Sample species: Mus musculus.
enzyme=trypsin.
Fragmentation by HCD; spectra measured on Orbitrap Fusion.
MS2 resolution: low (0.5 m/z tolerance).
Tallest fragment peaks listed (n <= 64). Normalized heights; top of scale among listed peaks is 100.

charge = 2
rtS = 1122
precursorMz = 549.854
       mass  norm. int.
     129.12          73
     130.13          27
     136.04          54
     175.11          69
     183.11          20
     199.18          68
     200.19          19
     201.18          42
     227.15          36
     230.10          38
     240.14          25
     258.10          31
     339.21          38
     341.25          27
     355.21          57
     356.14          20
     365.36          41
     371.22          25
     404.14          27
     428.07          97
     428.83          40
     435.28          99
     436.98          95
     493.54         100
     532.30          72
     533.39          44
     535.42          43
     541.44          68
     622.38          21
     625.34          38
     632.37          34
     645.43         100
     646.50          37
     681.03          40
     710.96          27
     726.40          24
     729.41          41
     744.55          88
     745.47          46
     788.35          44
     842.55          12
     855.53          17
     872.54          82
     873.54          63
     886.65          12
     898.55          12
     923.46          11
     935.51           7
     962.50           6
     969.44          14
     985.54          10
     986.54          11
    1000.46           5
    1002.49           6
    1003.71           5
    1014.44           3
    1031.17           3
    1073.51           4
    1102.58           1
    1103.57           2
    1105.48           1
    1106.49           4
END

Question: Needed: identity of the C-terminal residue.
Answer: R (arginine).

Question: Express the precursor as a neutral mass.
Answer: The m/z less the proton mass (1.00728), all multiplied by 2, is 1097.693 Da.

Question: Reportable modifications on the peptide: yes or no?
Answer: None.

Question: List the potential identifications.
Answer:
1. LLQVLKQTR: 99%

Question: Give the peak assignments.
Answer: 645.43 -> y(5), 493.54 -> y(8)(2+), 436.98 -> y(7)(2+), 744.55 -> y(6), 872.54 -> y(7), 532.30 -> y(4), 175.11 -> y(1), 199.18 -> a(2), 355.21 -> b(3), 745.47 -> y(6) M+1, 646.50 -> y(5) M+1, 227.15 -> b(2), 404.14 -> y(3), 726.40 -> y(6)-18, 855.53 -> y(7)-17, 985.54 -> y(8)